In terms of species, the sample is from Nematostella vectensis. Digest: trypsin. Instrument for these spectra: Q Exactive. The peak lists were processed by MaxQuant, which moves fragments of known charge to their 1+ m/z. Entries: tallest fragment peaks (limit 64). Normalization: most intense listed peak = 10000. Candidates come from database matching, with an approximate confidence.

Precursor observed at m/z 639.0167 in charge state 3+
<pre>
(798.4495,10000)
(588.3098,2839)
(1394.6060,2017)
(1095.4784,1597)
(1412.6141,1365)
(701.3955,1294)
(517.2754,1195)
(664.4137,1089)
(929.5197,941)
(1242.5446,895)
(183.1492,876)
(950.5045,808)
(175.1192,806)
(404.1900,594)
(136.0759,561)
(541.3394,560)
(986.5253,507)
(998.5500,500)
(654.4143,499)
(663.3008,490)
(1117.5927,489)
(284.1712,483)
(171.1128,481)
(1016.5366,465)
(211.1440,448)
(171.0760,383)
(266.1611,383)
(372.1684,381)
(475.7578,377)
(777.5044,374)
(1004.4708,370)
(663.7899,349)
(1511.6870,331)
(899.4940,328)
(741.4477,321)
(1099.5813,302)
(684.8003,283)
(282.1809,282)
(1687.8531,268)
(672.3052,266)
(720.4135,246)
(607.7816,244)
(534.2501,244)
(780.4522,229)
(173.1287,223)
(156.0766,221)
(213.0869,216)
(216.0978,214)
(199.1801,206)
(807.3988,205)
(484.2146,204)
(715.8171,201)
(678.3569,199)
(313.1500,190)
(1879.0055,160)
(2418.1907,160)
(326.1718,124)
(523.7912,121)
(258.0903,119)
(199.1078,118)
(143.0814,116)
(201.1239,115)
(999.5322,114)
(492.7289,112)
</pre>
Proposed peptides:
1. KAVEILSGMSTPLALNDR, very strong
Modified residues: none
Calculated mass: 1914.0244 Da
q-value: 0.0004
Protein match: T-complex protein 1 subunit delta (NEMVEDRAFT_v1g176357, A7T288)
Location: 89-106
Protein's organism: Nematostella vectensis
Labelled peaks: y1 (175.1192) | y3 (404.1900) | y4 (517.2754) | y5 (588.3098) | y6 (701.3955) | y7 (798.4495) | y8 (899.4940) | y9 (986.5253) | b5 (541.3394) | b6 (654.4143) | b7 (741.4477) | b9 (929.5197) | b10 (1016.5366) | b11 (1117.5927) | b3-NH3 (282.1809) | b8-H2O (780.4522) | b10-H2O (998.5500) | b10-NH3 (999.5322) | b11-H2O (1099.5813) | int(AV) (171.1128) | int(LS-CO) (173.1287) | int(PL-CO) (183.1492) | int(TP) (199.1078) | int(LS) (201.1239) | int(PL) (211.1440)